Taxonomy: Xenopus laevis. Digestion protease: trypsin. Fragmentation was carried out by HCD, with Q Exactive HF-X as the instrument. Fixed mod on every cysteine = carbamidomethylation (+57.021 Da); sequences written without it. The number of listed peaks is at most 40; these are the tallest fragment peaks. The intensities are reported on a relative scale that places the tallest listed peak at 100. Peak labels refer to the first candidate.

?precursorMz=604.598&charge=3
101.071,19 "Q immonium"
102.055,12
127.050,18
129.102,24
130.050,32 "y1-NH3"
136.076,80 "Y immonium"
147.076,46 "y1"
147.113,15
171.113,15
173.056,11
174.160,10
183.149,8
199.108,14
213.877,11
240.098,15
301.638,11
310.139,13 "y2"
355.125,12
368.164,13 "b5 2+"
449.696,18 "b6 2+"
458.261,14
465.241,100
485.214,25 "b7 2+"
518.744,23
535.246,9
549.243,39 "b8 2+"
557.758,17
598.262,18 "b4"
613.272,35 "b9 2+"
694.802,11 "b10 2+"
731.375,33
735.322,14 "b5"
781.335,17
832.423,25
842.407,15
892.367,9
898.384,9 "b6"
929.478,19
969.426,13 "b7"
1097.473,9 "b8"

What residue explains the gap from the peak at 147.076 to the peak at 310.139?
The difference is 163.063, which corresponds to tyrosine (Y), residue mass 163.063.

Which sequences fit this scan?
RYYDHYAQQYNYQ (prob. 99%)